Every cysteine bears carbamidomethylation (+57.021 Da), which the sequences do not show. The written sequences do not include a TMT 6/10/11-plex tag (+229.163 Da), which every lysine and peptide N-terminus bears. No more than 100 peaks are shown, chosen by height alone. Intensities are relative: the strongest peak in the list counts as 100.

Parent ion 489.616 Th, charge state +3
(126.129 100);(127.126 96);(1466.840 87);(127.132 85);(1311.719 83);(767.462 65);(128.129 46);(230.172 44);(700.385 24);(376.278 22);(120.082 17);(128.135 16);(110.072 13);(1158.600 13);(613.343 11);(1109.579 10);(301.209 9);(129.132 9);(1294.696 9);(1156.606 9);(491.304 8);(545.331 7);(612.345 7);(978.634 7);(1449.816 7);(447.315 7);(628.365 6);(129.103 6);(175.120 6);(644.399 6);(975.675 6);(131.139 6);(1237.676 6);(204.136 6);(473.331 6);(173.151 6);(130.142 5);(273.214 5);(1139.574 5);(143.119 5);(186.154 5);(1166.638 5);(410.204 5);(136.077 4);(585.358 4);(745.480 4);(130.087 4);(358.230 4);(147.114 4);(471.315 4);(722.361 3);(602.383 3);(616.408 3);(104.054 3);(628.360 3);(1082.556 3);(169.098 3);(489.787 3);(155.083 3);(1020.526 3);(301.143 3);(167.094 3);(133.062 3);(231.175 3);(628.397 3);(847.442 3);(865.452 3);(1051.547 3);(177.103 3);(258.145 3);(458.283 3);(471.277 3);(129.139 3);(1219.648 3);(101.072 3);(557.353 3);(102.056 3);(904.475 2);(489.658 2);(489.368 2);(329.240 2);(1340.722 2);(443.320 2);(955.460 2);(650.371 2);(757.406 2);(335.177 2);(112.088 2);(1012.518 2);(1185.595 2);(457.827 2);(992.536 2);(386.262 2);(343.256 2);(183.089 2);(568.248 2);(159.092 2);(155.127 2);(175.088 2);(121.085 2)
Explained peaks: y1 = 376.278, y2 = 447.315, y5 = 745.480, y9 = 1166.638, b1 = 301.209, b2 = 358.230, b3 = 471.315, b4 = 585.358, b5 = 722.361, b8 = 1020.526, a1 = 273.214, a3 = 443.320, a8 = 992.536, parent = 1466.840, Q immonium = 101.072, whole tag = 230.172, tag reporter = 126.129, tag reporter = 127.126, tag reporter = 127.132, tag reporter = 128.129, tag reporter = 128.135, tag reporter = 129.132, tag reporter = 129.139, tag reporter = 130.142, tag reporter = 131.139, whole tag M+1 = 231.175
ID: AGLNDLGQAK + a sodium ion in place of a proton (+21.982 Da) (site open)
Est. probability: 0.40

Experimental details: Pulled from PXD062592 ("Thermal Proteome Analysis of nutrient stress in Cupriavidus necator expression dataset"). The sample was prepared from Cupriavidus necator H16. Recorded for this sample: strain: H16; material: cells. The sample was digested using trypsin. The instrument used was Q Exactive. The software merged each recognised isotope cluster into one peak at charge 1.